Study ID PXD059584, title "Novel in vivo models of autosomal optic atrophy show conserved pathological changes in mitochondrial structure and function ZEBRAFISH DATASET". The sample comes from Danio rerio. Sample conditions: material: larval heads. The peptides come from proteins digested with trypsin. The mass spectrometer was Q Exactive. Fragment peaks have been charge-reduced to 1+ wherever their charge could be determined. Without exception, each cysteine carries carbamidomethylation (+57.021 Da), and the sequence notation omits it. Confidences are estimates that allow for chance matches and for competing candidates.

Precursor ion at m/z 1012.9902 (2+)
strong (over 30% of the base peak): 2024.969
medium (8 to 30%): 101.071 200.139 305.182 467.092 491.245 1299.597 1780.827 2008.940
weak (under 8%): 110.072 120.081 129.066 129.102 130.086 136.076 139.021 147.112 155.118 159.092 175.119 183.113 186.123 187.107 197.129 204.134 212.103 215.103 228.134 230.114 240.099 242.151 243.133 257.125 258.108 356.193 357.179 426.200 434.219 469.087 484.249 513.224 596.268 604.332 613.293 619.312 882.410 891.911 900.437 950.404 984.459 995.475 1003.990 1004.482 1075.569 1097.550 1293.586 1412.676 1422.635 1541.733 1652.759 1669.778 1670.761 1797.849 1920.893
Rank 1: NLQQEISDLTEQLGETGK with a sodium ion in place of a proton (+21.982 Da); the site is not settled
Chance of being right: 45%
Alternative assignments: NLQQEISDLTEQIGETGK, carrying a sodium ion in place of a proton (+21.982 Da) at an undetermined site - 45%
Observed mass: 2023.966 Da
Assigned peaks (best match): 101.071 (immonium Q), 129.102 (y1-H2O), 130.086 (y1-NH3), 147.112 (y1), 186.123 (y2-H2O), 187.107 (y2-NH3), 200.139 (a2), 204.134 (y2), 228.134 (b2), 305.182 (y3), 356.193 (b3), 434.219 (y4), 484.249 (b4), 491.245 (y5), 596.268 (b5-NH3), 604.332 (y6), 613.293 (b5), 984.459 (y9), 1003.990 (parent-H2O²⁺), 1004.482 (parent-NH3²⁺), 1097.550 (y10), 1293.586 (b11), 1299.597 (y12), 1412.676 (y13), 1541.733 (y14), 1652.759 (y15-NH3), 1669.778 (y15), 1780.827 (y16-NH3), 1797.849 (y16), 2024.969 (parent)